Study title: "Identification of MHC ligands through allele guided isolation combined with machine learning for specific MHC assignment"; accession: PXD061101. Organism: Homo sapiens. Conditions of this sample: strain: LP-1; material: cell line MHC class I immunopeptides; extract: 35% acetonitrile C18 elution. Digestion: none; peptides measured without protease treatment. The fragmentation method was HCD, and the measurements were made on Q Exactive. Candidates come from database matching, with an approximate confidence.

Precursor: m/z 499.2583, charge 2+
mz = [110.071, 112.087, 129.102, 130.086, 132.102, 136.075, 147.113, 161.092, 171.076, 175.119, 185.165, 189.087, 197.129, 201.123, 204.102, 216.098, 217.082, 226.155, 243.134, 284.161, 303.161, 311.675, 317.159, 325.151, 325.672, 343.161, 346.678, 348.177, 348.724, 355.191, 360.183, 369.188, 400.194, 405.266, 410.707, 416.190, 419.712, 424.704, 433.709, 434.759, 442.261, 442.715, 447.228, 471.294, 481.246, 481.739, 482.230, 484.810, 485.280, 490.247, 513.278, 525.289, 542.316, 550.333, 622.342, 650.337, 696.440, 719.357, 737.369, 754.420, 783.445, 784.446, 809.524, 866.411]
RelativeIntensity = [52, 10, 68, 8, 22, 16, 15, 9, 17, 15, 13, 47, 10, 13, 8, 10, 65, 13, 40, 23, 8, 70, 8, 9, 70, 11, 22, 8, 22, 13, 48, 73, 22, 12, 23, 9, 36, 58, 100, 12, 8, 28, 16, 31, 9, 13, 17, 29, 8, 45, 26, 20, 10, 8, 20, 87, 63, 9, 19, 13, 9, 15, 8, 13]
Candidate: NERLHSEL
Confidence in the match: very high, 99%
Other candidates: -
Calculated mass: 996.4989 Da | Precursor mass error: +3.2 ppm | Explained intensity: 53% | Bond coverage: 6 of 7 | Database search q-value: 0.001 | Observed mass: 996.502 Da | Residues the ladder does not order: N1-E2
Annotated peaks:
immonium H: 110.071
immonium R-NH3: 112.087
y1: 132.102
SE-CO internal: 189.087
a2: 216.098
SE internal: 217.082
y2-H2O: 243.134
b5-NH3^2: 317.159
b5^2: 325.672
y3: 348.177
b6-H2O^2: 360.183
b6^2: 369.188
b3: 400.194
b7-H2O^2: 424.704
b7^2: 433.709
a4: 485.280
p-H2O^2: 490.247
b4: 513.278
a5: 622.342
b5: 650.337
b6-H2O: 719.357
b6: 737.369
y6: 754.420
b7: 866.411